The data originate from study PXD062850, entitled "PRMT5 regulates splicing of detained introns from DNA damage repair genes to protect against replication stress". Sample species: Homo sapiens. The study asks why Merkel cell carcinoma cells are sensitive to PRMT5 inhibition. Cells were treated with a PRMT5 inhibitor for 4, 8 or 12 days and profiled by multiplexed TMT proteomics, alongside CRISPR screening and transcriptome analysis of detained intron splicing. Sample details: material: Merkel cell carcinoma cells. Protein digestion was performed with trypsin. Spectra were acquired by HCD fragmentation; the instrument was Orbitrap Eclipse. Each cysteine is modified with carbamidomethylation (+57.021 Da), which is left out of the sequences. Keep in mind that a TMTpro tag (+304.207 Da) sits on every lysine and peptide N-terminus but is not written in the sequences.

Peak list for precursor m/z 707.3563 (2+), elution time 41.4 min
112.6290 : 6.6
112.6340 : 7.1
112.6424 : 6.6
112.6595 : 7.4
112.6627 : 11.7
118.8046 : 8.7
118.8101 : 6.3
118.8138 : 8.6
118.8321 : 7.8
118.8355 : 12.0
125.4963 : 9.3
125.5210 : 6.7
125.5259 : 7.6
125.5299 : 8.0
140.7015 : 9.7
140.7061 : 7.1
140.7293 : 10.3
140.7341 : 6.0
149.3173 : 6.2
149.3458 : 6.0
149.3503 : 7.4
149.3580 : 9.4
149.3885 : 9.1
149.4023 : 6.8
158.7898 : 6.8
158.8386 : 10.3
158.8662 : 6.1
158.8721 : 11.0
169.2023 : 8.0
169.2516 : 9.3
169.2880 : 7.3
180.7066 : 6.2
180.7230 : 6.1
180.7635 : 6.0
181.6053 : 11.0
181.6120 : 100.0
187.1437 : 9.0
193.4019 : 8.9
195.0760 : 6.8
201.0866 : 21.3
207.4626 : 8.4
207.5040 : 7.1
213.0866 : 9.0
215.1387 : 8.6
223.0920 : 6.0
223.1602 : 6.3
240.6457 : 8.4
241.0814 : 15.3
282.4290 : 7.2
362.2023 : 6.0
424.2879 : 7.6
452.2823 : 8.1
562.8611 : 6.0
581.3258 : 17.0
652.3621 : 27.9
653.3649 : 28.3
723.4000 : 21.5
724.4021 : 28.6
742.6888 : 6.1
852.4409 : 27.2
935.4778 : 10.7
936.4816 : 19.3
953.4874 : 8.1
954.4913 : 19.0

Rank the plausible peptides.
FEAAETLEEA (99%)

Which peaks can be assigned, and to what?
201.0866 = y2-H2O+; 424.2879 = a1+; 452.2823 = b1+; 581.3258 = b2+; 652.3621 = b3+; 723.4000 = b4+; 852.4409 = b5+; 935.4778 = b6-H2O+; 953.4874 = b6+

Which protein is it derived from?
Kinesin light chain 1 (KLC1, Q07866), residues 480 to 489.